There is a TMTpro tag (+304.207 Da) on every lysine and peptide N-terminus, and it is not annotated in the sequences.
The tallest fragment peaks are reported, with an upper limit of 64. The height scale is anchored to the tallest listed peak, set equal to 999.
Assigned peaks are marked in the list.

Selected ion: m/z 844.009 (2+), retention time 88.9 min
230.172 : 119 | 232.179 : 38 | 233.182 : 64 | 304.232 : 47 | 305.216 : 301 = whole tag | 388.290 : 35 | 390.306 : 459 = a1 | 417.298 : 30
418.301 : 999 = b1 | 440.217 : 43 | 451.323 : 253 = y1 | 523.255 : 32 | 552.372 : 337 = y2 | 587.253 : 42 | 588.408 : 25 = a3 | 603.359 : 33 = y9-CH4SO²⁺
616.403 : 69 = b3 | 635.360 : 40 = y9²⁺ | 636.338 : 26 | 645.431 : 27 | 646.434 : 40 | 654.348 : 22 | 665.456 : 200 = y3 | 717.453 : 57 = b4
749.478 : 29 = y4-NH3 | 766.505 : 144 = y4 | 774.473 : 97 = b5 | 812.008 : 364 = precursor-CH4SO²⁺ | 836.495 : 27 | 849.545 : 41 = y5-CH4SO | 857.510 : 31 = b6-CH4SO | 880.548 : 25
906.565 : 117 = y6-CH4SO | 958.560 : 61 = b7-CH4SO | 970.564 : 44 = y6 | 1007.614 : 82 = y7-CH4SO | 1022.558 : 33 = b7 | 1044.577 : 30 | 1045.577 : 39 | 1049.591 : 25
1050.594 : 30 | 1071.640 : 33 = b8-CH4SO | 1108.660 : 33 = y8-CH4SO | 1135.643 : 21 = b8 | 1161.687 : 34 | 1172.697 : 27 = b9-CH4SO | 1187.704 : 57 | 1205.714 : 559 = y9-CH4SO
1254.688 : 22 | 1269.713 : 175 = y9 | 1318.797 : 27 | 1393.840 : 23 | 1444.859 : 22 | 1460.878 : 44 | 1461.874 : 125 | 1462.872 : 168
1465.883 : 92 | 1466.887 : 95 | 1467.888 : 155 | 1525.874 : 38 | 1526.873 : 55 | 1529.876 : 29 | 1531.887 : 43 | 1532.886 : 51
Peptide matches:
- LPTTGM[+15.9949]TITK: confident
Modified residues: oxidation on M6; Elemental formula: C62[13C]14H133N13[15N]4O22S; Intensity explained: 72%; Cleavages seen: 8 of 9; Organism: Mus musculus; Order taken from the database: P2-T3

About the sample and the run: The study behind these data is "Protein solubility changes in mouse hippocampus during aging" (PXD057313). Sample origin: Mus musculus. The protein sample was treated with trypsin for digestion. The instrument was Orbitrap Exploris 480, and the fragmentation method was HCD.